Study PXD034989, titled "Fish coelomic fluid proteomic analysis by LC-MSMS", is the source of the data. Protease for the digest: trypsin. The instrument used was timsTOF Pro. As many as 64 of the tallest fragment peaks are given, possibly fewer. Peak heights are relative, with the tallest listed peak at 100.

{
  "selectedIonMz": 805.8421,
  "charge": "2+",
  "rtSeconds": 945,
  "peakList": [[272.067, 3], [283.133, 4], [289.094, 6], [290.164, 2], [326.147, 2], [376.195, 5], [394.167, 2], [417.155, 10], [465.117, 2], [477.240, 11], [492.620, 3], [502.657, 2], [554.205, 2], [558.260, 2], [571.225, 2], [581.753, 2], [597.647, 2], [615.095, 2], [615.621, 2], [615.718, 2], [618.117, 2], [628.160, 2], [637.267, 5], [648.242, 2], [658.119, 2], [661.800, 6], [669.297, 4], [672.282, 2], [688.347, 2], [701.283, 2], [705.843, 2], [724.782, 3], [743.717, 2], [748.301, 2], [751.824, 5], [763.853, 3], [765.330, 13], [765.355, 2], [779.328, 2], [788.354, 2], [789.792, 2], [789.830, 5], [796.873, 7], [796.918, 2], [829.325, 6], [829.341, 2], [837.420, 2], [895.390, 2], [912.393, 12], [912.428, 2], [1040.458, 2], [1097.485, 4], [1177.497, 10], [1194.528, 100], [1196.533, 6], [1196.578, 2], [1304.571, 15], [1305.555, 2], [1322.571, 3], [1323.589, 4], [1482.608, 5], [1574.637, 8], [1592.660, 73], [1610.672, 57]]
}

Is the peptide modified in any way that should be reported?
Yes. What should be reported: carbamidomethylation on C2 and carbamidomethylation on C9.

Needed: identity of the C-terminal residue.
Arginine, symbol R.

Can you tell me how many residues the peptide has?
Length: 14 residues.

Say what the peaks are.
[(376.20, "y4"), (477.24, "y5 +T"), (637.27, "y6 +C(cam)"), (765.33, "y7 +Q"), (912.39, "y8 +F"), (1040.46, "y9 +Q"), (1097.49, "y10 +G"), (1194.53, "y11 +P"), (1322.57, "y12 +Q"), (661.80, "y12++"), (1482.61, "y13 +C(cam)"), (289.09, "b2 +QC(cam)"), (417.16, "b3 +Q"), (571.23, "b5 +PG"), (748.30, "y7-NH3"), (895.39, "y8-NH3"), (1177.50, "y11-NH3"), (1304.57, "y12-H2O"), (1305.56, "y12-NH3"), (272.07, "b2-NH3"), (554.21, "b5-NH3"), (829.33, "b7-NH3"), (1610.67, "precursor")]

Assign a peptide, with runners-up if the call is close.
QC(cam)QPGQFQC(cam)TSGGR
Estimated confidence: 99%

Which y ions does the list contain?
y4, y5, y6, y7, y8, y9, y10, y11, y12 and y13.

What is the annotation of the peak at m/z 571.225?
Assignment for m/z 571.225: b5, i.e. the first 5 residues (QCQPG), charge 1+.